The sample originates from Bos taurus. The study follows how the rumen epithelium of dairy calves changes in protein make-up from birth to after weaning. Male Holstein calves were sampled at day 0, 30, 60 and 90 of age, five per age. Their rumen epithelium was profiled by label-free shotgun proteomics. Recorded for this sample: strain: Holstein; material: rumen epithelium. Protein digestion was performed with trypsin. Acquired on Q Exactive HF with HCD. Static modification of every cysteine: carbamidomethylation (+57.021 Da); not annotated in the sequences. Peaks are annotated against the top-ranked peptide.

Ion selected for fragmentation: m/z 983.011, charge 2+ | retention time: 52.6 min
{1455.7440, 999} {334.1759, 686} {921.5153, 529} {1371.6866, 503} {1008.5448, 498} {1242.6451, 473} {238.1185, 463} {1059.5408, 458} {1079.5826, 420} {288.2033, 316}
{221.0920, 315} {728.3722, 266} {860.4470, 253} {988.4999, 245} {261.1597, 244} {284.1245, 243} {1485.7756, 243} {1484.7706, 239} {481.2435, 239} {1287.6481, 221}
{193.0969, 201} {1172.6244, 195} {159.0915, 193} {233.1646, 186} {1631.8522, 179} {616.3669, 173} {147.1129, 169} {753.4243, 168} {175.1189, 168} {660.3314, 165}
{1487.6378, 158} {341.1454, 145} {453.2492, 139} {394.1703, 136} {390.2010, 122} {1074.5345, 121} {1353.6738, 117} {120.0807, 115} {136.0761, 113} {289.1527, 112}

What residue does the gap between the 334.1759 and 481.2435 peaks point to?
The observed gap, 147.0676, agrees with the residue mass of phenylalanine (F), 147.0684.

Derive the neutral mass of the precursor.
Computed: 1964.007 Da. Method: (m/z − 1.00728) × 2.

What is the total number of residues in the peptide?
Number of residues: 18.

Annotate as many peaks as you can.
{"y1 +K": 147.1129, "y6": 616.3669, "y7 +H": 753.4243, "y9 +PA": 921.5153, "y10 +S": 1008.5448, "y11 +A": 1079.5826, "y12 +Y": 1242.6451, "y13 +E": 1371.6866, "y14 +L": 1484.7706, "y15 +F": 1631.8522, "b2 +GY": 221.0920, "b3 +I": 334.1759, "b4 +F": 481.2435, "y13-H2O": 1353.6738, "a2": 193.0969, "a4": 453.2492, "int IF-CO": 233.1646, "int IF": 261.1597, "int FLE": 390.2010, "imm(F)": 120.0807, "imm(Y)": 136.0761, "y14 iso1": 1485.7756}

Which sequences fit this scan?
GYIFLEYASPAHALDAVK, confident

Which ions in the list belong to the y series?
y1, y6, y7, y9, y10, y11, y12, y13, y14 and y15.